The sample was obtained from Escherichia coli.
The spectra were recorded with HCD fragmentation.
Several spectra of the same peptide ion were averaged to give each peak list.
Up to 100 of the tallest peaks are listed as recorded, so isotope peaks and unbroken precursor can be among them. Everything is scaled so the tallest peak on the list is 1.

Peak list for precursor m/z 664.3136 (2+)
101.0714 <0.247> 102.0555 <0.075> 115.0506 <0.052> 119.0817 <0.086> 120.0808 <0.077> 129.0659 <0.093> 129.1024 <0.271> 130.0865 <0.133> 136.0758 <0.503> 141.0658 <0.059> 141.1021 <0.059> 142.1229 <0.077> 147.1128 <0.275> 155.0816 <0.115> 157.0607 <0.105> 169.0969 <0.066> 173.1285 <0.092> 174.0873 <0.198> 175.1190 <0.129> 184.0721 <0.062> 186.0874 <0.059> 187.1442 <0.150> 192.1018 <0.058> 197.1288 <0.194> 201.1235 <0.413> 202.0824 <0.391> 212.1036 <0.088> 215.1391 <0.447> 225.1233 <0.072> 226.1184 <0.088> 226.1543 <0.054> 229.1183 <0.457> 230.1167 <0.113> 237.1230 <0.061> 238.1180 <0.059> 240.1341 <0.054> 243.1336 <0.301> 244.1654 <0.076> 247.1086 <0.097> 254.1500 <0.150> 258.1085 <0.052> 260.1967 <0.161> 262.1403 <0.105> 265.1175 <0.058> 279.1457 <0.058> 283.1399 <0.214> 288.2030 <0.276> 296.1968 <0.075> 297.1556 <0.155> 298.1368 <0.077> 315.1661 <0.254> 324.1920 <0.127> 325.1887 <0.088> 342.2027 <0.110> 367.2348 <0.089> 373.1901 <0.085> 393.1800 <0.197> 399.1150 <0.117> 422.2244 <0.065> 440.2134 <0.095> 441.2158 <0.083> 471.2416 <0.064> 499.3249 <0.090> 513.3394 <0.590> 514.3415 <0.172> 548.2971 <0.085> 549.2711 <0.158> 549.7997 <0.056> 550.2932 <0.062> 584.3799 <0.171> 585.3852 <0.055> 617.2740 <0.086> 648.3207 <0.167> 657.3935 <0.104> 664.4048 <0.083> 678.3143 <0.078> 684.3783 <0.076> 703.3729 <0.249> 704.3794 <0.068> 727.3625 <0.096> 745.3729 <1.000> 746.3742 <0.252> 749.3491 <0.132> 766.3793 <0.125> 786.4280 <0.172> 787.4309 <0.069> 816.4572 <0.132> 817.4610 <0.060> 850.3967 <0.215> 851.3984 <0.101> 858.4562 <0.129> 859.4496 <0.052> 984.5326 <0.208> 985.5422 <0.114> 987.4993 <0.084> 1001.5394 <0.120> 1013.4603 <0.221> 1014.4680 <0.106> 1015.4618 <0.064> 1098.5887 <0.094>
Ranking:
- NSLYTAEGVMDK | 0.99
Modified residues: none
Share of listed intensity explained: 26%
Bonds covered: 9 of 11
Taxon: Escherichia coli
Residues the ladder does not order: N1-S2, G8-V9
Annotation: Imm-E (102.0555), y1-H2O (129.1024), y1-NH3 (130.0865), Imm-Y (136.0758), y1 (147.1128), a2 (174.0873), b2-H2O (184.0721), b2 (202.0824), int. AEG (258.1085), y2 (262.1403), b3-H2O (297.1556), b3-NH3 (298.1368), b3 (315.1661), y3 (393.1800), y5 (549.2711), y6 (678.3143), y7 (749.3491), y8 (850.3967), y8 M+1 (851.3984), y9 (1013.4603), y9 M+1 (1014.4680), y9 M+2 (1015.4618)